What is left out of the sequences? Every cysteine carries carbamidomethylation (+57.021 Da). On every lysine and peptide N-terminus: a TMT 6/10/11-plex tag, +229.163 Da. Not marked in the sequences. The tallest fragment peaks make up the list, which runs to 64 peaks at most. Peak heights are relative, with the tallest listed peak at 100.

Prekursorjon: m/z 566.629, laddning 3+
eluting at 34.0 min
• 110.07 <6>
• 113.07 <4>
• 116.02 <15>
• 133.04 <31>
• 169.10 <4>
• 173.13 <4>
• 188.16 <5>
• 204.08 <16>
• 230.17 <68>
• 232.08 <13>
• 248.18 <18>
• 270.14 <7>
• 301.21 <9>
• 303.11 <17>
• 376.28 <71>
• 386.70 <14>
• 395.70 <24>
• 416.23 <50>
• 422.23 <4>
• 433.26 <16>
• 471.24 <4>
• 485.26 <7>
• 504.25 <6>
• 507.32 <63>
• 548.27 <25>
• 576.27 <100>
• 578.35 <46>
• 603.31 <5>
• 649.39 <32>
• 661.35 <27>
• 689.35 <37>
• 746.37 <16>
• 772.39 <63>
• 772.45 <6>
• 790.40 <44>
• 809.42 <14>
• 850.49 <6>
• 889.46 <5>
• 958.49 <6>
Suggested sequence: ADCITVCAAMK
Confidence: 99%
Alternative assignments: none close
Monoisotopic mass: 1696.8716 Da; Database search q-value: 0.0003; Peptide ends: one end was not made by the enzyme; Order not shown by the fragments: none
Matched peaks:
376.28  y1
507.32  y2
578.35  y3
649.39  y4
809.42  y5
301.21  b1
416.23  b2
576.27  b3
689.35  b4
790.40  b5
889.46  b6
772.39  b5-H2O
548.27  a3
661.35  a4
204.08  internal CA-CO
232.08  internal CA
303.11  internal CAA
133.04  imm(C(cam))
230.17  cleaved tag

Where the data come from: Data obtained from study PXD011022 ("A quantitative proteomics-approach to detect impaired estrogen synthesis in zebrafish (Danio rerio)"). The analysed material came from Danio rerio. Sample conditions: material: liver; time: 21 days exposure. Cleaved with trypsin. Analysis was carried out on Q Exactive.